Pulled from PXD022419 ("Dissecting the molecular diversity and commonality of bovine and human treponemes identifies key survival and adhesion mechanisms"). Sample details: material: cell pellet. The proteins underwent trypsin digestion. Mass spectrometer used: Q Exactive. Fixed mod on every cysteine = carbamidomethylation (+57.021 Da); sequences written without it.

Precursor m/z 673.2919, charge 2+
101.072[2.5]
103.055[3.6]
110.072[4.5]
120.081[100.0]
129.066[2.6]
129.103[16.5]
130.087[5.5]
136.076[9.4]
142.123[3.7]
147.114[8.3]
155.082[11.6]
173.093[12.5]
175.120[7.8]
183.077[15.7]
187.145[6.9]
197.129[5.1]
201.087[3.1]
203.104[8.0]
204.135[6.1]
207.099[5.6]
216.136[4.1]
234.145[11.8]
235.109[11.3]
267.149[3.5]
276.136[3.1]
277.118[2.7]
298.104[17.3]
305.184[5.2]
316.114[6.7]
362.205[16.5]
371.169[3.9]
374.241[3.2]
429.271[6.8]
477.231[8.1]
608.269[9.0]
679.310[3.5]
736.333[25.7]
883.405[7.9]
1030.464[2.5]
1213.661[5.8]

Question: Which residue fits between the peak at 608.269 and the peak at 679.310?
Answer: A difference of 71.041 is observed; it matches alanine (A), residue mass 71.037.

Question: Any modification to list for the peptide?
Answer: No modifications to list.

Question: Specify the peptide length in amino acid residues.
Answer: Residues: 13.

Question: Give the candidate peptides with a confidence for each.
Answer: EADFFGAMDGASK (99%)

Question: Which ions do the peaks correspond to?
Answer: 147.11 y1 | 234.15 y2 | 305.18 y3 | 362.21 y4 | 477.23 y5 | 608.27 y6 | 679.31 y7 | 736.33 y8 | 883.41 y9 | 1030.46 y10 | 201.09 b2 | 316.11 b3 | 129.10 y1-18 | 130.09 y1-17 | 216.14 y2-18 | 183.08 b2-18 | 298.10 b3-18 | 173.09 a2 | 101.07 internal GA-28 | 129.07 internal GA | 276.14 internal FGA | 120.08 immonium F

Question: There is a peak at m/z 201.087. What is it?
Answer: m/z: 201.087 | Ion: b2 | Description: the first 2 residues (EA), charge 1+